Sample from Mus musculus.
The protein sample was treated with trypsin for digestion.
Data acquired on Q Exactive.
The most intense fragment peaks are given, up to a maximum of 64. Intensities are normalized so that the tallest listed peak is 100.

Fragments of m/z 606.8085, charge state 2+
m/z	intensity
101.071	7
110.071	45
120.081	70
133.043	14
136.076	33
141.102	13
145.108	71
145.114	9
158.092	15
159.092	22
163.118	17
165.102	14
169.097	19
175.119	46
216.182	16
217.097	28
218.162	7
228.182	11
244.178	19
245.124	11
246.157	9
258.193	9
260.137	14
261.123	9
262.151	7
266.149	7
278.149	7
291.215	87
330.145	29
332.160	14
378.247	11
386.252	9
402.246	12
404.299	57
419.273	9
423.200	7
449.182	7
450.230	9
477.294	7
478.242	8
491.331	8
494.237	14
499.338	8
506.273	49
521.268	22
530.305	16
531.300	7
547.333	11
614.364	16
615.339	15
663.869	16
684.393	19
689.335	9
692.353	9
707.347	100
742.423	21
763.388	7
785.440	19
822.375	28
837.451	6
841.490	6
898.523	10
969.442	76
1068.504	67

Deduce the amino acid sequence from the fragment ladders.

Precursor: m/z 606.8085; charge: 2+; neutral mass: 1211.602 Da.

y ladder, starting at 19.018 for water plus a proton, read from the C-terminus:
y1 175.119: +156.101 = R
y2 262.151: +87.032 = S
y4 450.230: +188.079 = a gap that could be G + M, or S + T
y5 521.268: +71.038 = A
y6 707.347: +186.079 = W
y7 822.375: +115.028 = D
y8 969.442: +147.067 = F
From: last y ion; to: whole peptide (MH+); difference: 243.17 = V with the terminal +144.10

In the b series, reading runs from the N-terminus and begins at a proton (1.007):
b1 244.178: +243.171 = V with the terminal +144.10
b3 506.273: +262.095 = a gap that could be D + F, or M + M
b4 692.353: +186.080 = W
b5 763.388: +71.035 = A

These singly charged ions give only part of the sequence: (itraq4)-VFDWA(188.079 Da)SR.

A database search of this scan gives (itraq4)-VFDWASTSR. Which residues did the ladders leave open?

The gap of 188.079 is ST, calculated 188.080.
Its calculated mass is 1211.606 Da, and the precursor gives 1211.602.

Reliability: 99%
Peaks accounted for: 175.12 -> y1; 262.15 -> y2; 450.23 -> y4; 521.27 -> y5; 707.35 -> y6; 822.38 -> y7; 969.44 -> y8; 244.18 -> b1; 506.27 -> b3; 692.35 -> b4; 763.39 -> b5; 158.09 -> y1-NH3; 245.12 -> y2-NH3; 689.34 -> y6-H2O; 216.18 -> a1; 449.18 -> FDW internal; 120.08 -> imm F; 159.09 -> imm W; 145.11 -> whole tag